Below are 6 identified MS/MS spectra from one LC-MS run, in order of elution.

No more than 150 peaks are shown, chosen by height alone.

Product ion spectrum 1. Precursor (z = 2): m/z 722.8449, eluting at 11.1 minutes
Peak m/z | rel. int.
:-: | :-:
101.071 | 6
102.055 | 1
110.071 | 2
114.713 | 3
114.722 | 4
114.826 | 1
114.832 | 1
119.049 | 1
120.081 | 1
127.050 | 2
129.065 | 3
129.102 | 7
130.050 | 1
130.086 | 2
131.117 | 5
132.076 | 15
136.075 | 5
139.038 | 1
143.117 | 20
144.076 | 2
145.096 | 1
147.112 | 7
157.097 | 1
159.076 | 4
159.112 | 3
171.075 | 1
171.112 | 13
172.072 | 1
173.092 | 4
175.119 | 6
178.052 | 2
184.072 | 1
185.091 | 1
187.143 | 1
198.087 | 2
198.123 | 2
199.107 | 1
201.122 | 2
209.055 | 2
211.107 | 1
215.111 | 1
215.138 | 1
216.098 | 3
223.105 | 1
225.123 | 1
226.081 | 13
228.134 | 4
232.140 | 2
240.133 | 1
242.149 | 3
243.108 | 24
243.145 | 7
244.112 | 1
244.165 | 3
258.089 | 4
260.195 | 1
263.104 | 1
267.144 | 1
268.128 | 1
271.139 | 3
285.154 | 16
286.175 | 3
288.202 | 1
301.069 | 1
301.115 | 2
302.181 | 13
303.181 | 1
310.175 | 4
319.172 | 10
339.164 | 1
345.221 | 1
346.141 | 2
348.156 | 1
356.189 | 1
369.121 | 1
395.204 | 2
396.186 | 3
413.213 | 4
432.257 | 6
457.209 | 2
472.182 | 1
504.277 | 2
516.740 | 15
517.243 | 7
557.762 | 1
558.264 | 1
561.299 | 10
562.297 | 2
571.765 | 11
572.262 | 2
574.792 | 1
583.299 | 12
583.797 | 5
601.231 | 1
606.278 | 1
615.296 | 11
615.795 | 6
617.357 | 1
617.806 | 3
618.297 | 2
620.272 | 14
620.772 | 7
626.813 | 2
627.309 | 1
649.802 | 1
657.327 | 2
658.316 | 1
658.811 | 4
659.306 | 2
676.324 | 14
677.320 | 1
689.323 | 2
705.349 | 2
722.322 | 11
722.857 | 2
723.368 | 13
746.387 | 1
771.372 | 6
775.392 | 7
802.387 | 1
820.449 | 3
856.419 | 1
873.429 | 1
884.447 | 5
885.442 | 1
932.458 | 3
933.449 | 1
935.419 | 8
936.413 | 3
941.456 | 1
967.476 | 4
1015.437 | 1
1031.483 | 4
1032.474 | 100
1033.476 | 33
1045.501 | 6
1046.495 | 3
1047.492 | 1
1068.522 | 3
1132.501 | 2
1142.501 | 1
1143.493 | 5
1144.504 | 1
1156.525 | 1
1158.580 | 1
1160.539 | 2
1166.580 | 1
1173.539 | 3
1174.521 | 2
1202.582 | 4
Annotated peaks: 147.112: y1; 310.175: y2; 457.209: y3; 657.327: y5; 771.372: y6; 884.447: y7; 1031.483: y8; 615.296: y10 2+; 658.811: y11 2+; 129.065: b2; 216.098: b3; 129.102: y1-H2O; 130.086: y1-NH3; 820.449: y7-CH4SO; 557.762: y9-H2O 2+; 558.264: y9-NH3 2+; 583.299: y10-CH4SO 2+; 626.813: y11-CH4SO 2+; 649.802: y11-H2O 2+; 198.087: b3-H2O; 396.186: b5-H2O; 101.071: a2; 136.075: immonium Y; 583.797: y10-CH4SO 2+ M+1; 615.795: y10 2+ M+1; 627.309: y11-CH4SO 2+ M+1; 659.306: y11 2+ M+1
Putative IDs:
1) GASPTM[+15.9949]LNSLM[+15.9949]YK (0.90)
Modified residues: oxidation on M6 and oxidation on M11 | Explained intensity: 16% | Organism: Dictyostelium discoideum | Neutral mass: 1443.675 Da | Stretches of unproven order: G1-A2, P4-T5, S9-L10

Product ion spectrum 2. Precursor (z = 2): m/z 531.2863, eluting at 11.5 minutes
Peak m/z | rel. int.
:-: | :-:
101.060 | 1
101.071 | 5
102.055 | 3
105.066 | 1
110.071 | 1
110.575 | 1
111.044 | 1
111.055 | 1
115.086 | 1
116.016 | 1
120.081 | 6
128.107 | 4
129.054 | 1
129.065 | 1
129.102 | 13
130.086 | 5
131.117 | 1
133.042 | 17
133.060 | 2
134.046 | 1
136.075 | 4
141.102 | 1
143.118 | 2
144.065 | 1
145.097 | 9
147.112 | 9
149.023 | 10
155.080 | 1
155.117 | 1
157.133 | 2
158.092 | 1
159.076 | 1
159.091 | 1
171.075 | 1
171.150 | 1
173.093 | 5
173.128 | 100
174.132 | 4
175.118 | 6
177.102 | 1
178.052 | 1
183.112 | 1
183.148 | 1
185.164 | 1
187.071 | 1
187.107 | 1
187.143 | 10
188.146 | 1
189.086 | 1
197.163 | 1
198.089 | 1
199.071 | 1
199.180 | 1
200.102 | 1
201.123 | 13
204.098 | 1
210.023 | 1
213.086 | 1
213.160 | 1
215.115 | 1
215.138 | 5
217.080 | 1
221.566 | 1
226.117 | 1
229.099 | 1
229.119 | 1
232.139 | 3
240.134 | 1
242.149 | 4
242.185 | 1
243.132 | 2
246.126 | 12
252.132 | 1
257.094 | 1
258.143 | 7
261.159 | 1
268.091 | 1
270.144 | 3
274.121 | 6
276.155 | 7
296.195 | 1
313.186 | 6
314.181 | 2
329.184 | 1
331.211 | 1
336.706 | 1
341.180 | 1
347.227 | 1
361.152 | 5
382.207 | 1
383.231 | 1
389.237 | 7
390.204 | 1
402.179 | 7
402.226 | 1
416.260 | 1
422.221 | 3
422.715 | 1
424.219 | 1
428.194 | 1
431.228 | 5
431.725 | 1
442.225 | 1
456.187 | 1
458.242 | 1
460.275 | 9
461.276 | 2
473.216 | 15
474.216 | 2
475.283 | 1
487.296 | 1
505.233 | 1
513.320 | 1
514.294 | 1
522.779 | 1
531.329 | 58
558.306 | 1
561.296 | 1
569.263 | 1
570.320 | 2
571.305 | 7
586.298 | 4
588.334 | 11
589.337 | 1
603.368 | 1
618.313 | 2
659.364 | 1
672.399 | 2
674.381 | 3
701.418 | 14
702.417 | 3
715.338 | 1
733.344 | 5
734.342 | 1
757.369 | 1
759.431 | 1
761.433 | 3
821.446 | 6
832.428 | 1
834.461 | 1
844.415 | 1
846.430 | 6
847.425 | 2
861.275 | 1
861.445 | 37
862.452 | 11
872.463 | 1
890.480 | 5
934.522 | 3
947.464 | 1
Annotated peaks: 147.112: y1; 276.155: y2; 389.237: y3; 460.275: y4; 588.334: y5; 701.418: y6; 861.445: y7; 431.228: y7 2+; 201.123: b2; 361.152: b3; 129.102: y1-H2O; 130.086: y1-NH3; 258.143: y2-H2O; 570.320: y5-H2O; 571.305: y5-NH3; 844.415: y7-NH3; 422.221: y7-H2O 2+; 422.715: y7-NH3 2+; 183.112: b2-H2O; 173.128: a2; 200.102: int QA; 215.138: int IE-CO; 242.149: int LQ; 243.132: int IE; 246.126: int IC[+57.0215]-CO; 274.121: int IC[+57.0215]; 313.186: int LQA; 402.179: int C[+57.0215]LQ; 442.225: int QAIE; 473.216: int C[+57.0215]LQA; 101.071: immonium Q; 102.055: immonium E; 133.042: immonium C(cam); 134.046: immonium C(cam) M+1; 174.132: a2 M+1; 431.725: y7 2+ M+1; 461.276: y4 M+1; 474.216: int C[+57.0215]LQA M+1; 589.337: y5 M+1; 702.417: y6 M+1; 862.452: y7 M+1
Putative IDs:
1) SIC[+57.0215]LQAIEK (0.99)
Modified residues: carbamidomethylation on C3 | Explained intensity: 61% | Organism: Dictyostelium discoideum | Neutral mass: 1060.558 Da | Stretches of unproven order: S1-I2

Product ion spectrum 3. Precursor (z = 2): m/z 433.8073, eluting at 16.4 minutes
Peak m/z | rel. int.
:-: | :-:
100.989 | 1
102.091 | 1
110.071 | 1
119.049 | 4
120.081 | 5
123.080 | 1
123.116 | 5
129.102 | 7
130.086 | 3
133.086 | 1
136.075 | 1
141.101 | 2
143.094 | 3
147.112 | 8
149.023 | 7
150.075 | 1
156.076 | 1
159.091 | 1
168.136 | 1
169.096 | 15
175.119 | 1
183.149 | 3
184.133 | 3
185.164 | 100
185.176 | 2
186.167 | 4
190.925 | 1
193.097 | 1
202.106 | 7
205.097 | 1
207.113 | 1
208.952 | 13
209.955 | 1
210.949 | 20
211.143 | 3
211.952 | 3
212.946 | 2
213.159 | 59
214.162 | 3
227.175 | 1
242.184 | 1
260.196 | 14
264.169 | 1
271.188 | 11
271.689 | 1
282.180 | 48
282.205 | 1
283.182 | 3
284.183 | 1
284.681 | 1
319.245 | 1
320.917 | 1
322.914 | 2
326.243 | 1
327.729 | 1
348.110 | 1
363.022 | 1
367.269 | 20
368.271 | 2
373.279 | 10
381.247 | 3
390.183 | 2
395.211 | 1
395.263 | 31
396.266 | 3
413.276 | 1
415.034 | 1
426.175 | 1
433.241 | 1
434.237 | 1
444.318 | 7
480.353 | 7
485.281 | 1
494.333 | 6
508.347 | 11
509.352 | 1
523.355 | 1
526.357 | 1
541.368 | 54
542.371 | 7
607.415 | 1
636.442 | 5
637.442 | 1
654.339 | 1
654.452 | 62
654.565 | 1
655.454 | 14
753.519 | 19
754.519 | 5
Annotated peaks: 147.112: y1; 260.196: y2; 373.279: y3; 444.318: y4; 541.368: y5; 271.188: y5 2+; 654.452: y6; 327.729: y6 2+; 753.519: y7; 213.159: b2; 326.243: b3; 494.333: b5; 607.415: b6; 129.102: y1-H2O; 130.086: y1-NH3; 242.184: y2-H2O; 185.164: a2; 141.101: int PA-CO; 169.096: int PA; 183.149: int LP-CO; 211.143: int LP; 227.175: int LL; 282.180: int LPA; 381.247: int VLPA; 395.263: int LPAL; 186.167: a2 M+1; 214.162: b2 M+1; 271.689: y5 2+ M+1; 283.182: int LPA M+1; 284.183: int LPA M+2; 396.266: int LPAL M+1; 542.371: y5 M+1; 655.454: y6 M+1; 754.519: y7 M+1
Putative IDs:
1) IVLPALLK (0.99)
Modified residues: none | Explained intensity: 76% | Organism: Dictyostelium discoideum | Neutral mass: 865.600 Da | Stretches of unproven order: none

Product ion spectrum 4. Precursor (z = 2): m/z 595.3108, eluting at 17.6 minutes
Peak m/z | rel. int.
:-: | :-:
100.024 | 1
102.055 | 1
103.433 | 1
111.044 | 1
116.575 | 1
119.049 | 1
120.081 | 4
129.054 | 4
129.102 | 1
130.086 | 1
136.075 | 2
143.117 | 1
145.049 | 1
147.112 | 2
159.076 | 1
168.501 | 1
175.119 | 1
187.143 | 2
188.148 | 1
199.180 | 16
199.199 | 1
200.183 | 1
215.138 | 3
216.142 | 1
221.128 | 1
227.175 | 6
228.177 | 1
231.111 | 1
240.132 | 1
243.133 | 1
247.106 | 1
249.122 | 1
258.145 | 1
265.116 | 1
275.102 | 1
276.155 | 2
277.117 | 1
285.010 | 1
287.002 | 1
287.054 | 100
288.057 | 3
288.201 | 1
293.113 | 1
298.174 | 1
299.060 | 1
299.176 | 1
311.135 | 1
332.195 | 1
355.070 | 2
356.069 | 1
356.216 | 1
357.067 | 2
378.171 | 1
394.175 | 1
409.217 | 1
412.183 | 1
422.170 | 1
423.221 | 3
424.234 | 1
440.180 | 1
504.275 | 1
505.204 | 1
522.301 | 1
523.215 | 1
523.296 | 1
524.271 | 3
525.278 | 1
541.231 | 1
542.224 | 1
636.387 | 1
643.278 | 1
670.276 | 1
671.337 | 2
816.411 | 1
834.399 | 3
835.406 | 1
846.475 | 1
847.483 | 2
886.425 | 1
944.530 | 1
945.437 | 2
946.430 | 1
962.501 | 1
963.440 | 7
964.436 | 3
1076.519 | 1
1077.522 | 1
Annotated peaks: 147.112: y1; 276.155: y2; 423.221: y3; 524.271: y4; 671.337: y5; 834.399: y6; 963.440: y7; 1076.519: y8; 227.175: b2; 356.216: b3; 129.102: y1-H2O; 130.086: y1-NH3; 258.145: y2-H2O; 945.437: y7-H2O; 199.180: a2; 394.175: int YFT-H2O; 412.183: int YFT; 422.170: int EYF-H2O; 440.180: int EYF; 102.055: immonium E; 120.081: immonium F; 136.075: immonium Y; 200.183: a2 M+1; 228.177: b2 M+1; 525.278: y4 M+1; 835.406: y6 M+1; 964.436: y7 M+1; 1077.522: y8 M+1
Putative IDs:
1) LLEYFTFEK (0.99)
Modified residues: none | Explained intensity: 31% | Neutral mass: 1188.607 Da | Stretches of unproven order: none

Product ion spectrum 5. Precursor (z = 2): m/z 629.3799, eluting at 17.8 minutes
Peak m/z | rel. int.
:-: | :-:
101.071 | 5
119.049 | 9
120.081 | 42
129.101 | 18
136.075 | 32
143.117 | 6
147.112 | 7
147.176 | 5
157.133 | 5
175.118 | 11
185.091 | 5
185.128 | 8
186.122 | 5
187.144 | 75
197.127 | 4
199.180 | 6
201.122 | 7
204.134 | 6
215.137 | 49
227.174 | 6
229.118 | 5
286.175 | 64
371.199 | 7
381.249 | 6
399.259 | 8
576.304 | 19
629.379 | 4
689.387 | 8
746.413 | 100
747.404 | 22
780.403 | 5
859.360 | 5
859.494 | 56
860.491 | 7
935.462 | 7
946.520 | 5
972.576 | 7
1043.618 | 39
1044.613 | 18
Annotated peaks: 175.118: y1; 576.304: y5; 689.387: y6; 746.413: y7; 859.494: y8; 972.576: y9; 1043.618: y10; 215.137: b2; 286.175: b3; 399.259: b4; 197.127: b2-H2O; 381.249: b4-H2O; 187.144: a2; 629.379: parent 2+; 157.133: int IA-CO; 185.128: int IA; 199.180: int LL-CO; 201.122: int LS; 227.174: int LL; 860.491: y8 M+1; 1044.613: y10 M+1
Putative IDs:
1) TIALLGLSSLNR (0.99)
Modified residues: none | Explained intensity: 72% | Organism: Dictyostelium discoideum | Neutral mass: 1256.745 Da | Stretches of unproven order: T1-I2, S8-N11

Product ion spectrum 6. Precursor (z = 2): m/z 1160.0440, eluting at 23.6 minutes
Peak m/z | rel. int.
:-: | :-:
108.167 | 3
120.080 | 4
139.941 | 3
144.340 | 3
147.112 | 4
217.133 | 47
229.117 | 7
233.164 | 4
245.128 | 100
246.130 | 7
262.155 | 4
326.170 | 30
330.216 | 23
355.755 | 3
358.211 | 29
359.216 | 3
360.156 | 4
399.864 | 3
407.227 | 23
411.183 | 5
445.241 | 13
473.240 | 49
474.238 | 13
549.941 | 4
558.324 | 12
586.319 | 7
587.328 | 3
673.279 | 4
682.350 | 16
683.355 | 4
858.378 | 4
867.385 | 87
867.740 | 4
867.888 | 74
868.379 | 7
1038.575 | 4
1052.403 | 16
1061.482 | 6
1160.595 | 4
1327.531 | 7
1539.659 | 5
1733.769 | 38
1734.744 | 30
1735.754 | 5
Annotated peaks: 147.112: y1; 407.227: y3; 682.350: y6; 1061.482: y9; 1539.659: y13; 1733.769: y15; 867.385: y15 2+; 229.117: b2; 326.170: b3; 473.240: b4; 586.319: b5; 858.378: y15-H2O 2+; 445.241: a4; 558.324: a5; 217.133: int PF-CO; 245.128: int PF; 358.211: int IPF; 411.183: int PPSE; 673.279: int PPSEFD; 120.080: immonium F; 246.130: int PF M+1; 359.216: int IPF M+1; 587.328: b5 M+1; 683.355: y6 M+1; 867.888: y15 2+ M+1
Putative IDs:
1) DIPFIPPSEFDTYDGFAPYK (0.90)
Modified residues: none | Explained intensity: 80% | Organism: Dictyostelium discoideum | Neutral mass: 2318.073 Da | Stretches of unproven order: D1-I2, S8-D11, T12-D14, G15-A17, P18-Y19

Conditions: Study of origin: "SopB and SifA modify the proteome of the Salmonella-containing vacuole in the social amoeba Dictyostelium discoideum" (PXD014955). The study covers Dictyostelium discoideum and Salmonella enterica subsp. enterica serovar Typhimurium str. 14028S. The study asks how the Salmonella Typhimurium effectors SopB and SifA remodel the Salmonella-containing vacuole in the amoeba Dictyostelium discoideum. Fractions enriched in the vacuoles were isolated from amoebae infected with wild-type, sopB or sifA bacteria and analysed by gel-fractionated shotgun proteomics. Conditions of this sample: fraction: gel slice 2. Proteins were digested with trypsin. MS2 spectra: HCD, acquired on Q Exactive.